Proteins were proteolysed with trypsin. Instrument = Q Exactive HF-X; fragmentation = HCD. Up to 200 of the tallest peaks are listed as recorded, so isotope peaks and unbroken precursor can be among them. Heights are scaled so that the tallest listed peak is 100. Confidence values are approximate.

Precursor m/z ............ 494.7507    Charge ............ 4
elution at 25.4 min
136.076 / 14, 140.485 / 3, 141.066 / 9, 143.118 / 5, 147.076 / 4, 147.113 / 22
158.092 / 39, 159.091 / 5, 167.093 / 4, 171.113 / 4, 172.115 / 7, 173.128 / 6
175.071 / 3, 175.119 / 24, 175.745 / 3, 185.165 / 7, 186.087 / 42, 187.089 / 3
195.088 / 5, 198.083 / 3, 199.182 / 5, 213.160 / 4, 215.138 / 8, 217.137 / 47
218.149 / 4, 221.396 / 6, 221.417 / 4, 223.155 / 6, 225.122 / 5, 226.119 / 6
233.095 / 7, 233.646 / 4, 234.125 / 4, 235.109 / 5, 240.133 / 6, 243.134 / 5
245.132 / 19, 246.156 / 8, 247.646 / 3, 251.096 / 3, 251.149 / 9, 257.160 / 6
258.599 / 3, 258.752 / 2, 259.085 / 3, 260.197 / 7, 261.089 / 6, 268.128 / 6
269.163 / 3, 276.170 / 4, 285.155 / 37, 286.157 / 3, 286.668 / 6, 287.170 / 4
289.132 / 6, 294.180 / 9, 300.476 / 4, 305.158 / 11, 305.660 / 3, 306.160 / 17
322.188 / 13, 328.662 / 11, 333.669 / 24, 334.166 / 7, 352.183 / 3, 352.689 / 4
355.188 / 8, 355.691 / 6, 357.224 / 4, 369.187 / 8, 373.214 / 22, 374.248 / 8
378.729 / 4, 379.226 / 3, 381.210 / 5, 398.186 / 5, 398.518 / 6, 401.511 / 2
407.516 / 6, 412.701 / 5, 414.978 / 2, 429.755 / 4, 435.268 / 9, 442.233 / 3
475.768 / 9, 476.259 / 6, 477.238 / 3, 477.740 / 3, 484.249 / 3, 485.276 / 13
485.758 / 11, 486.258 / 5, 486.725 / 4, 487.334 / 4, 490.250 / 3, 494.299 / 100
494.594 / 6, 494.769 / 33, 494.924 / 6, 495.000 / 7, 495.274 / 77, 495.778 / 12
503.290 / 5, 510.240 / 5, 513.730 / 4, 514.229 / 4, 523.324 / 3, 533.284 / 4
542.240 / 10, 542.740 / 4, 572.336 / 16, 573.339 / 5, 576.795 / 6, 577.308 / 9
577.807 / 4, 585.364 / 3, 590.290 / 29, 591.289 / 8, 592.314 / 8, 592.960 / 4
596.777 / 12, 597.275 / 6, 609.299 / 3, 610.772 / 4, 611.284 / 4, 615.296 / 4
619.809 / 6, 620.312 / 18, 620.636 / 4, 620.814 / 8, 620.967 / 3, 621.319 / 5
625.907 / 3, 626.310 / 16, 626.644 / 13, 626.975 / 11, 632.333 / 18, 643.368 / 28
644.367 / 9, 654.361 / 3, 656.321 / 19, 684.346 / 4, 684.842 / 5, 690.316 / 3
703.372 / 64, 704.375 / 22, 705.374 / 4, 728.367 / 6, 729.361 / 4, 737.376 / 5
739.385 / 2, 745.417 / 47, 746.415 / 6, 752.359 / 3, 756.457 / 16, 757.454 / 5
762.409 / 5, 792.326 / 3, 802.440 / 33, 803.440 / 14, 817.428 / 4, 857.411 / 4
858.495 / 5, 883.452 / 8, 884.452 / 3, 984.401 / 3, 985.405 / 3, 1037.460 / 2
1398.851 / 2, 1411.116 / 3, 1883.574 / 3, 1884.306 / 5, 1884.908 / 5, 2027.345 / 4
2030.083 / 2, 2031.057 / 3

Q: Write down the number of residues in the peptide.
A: Number of residues: 18.

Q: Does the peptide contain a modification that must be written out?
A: No.

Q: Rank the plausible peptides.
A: VTRHDGASSDGHLAHIFR
Confidence in the match: almost certain

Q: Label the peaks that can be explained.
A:
158.09  y1-NH3
643.37  y5
175.12  y1
333.67  b6²⁺
620.31  y11²⁺
626.31  y17³⁺
572.34  y4
756.46  y6
626.64  y17³⁺ 13C
322.19  y2
626.98  y17³⁺ 13C2
305.16  b5²⁺
542.24  b11²⁺
644.37  y5 13C
435.27  y3
475.77  y8²⁺
620.81  y11²⁺ 13C
369.19  b7²⁺
286.67  y4²⁺
576.80  y10²⁺
173.13  a2
407.52  b12³⁺
737.38  b7
621.32  y11²⁺ 13C2
684.84  y13²⁺ 13C
510.24  internal TRHD
412.70  b8²⁺
757.45  y6 13C
573.34  y4 13C
287.17  y4²⁺ 13C
542.74  b11²⁺ 13C
357.22  b3
378.73  y6²⁺
514.23  b10²⁺ 13C
610.77  b12²⁺
533.28  y9²⁺
513.73  b10²⁺
684.35  y13²⁺
305.66  b5²⁺ 13C
490.25  precursor-H2O⁴⁺
247.65  b4²⁺
Probably mixed in: NAVLNTEAR, charge 2, m/z 494.26; its peaks: b2 186.09, y2 246.16, b3 285.16, y5 590.29, y6 703.37, y7 802.44